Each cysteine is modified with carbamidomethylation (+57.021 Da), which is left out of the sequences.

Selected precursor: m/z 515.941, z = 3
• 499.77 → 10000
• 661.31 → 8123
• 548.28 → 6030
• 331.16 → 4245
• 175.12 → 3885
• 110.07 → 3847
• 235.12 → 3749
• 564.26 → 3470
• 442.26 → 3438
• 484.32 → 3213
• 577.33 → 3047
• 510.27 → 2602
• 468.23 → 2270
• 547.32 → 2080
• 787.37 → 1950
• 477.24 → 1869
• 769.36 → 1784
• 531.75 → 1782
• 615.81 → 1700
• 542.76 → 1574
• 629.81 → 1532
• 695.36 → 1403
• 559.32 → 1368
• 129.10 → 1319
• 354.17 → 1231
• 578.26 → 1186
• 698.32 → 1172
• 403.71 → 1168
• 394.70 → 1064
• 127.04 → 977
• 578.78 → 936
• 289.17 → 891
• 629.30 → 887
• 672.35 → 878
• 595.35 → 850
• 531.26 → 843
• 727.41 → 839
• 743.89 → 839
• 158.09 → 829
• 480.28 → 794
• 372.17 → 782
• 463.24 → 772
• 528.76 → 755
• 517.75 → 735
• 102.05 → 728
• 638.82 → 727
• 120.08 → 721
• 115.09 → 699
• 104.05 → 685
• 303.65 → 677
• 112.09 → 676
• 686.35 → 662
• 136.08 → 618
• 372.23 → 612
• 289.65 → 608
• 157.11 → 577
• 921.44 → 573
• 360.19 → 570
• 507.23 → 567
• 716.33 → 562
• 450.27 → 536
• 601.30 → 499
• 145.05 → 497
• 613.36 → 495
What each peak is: 175.12 y1 +R, 484.32 y4 +PVL, 613.36 y5 +E, 727.41 y6 +N, 442.26 y7++ +R, 499.77 y8++ +D, 638.82 y10++ +YD, 695.36 y11++ +L, 548.28 b4, 531.75 b8++, 629.81 b10++ +PV, 686.35 b11++ +L, 157.11 y1-H2O, 158.09 y1-NH3, 531.26 b4-NH3, 510.27 parent-NH3+++, 102.05 Imm-E, 112.09 Imm-R-NH3, 136.08 Imm-Y
Putative peptide: RLYDDRNEPVLR
How sure: 0.99
Other possibilities: nothing close
Calculated mass: 1544.8059 Da; Intensity explained: 38%; Bonds covered: 9 of 11; Neutral mass: 1544.801 Da; Residues whose order the peaks leave open: Y3-D4, P9-V10

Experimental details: Sample source (organism): Homo sapiens. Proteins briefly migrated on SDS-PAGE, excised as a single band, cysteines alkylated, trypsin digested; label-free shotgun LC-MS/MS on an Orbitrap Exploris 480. The sample: material: ancient tooth. The protease used was trypsin. Recorded on Orbitrap Exploris 480.